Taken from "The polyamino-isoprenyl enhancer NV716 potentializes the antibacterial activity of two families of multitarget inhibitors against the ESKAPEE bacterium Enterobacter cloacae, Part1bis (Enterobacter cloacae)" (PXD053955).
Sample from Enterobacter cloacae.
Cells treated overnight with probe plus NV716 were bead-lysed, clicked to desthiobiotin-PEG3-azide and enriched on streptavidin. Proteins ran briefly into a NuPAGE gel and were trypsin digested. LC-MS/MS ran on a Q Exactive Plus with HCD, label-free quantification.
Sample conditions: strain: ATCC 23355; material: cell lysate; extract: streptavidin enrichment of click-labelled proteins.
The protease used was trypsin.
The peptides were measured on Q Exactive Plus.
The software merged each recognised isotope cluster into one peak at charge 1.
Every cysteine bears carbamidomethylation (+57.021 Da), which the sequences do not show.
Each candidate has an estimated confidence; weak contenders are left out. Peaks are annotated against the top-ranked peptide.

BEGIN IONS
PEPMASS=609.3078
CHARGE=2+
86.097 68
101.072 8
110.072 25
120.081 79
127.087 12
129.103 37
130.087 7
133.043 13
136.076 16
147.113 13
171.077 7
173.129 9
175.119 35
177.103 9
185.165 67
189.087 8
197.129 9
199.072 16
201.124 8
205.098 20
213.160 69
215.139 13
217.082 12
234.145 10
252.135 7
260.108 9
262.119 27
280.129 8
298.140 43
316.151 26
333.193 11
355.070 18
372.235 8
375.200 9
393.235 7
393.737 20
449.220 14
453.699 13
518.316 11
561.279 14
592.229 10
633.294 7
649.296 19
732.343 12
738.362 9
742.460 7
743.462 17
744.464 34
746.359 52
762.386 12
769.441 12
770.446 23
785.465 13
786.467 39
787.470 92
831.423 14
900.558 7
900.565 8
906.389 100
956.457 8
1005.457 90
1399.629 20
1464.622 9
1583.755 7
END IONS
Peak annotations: 86.097 (imm(L/I)), 101.072 (imm(Q)), 133.043 (imm(C(cam))), 175.119 (y1), 185.165 (a2), 213.160 (b2), 375.200 (y3), 453.699 (y7(2+)), 561.279 (y4), 746.359 (y6), 906.389 (y7), 1005.457 (y8)
Top hit: VLVCGQWAER 99%
Chemical formula: C53H84N16O15S
Theoretical neutral mass: 1216.6023 Da
Mass error: -1.0 ppm
Share of listed intensity explained: 38%
Cleavages seen: 6 of 9
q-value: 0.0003
Protein: Bifunctional purine biosynthesis protein PurH (purH, A0AB37VE19)
Protein positions: 364-373
Taxon: Enterobacter cloacae
Precursor neutral mass: 1216.601 Da
Order not fixed by the main ion series: V1-L2, G5-Q6, A8-E9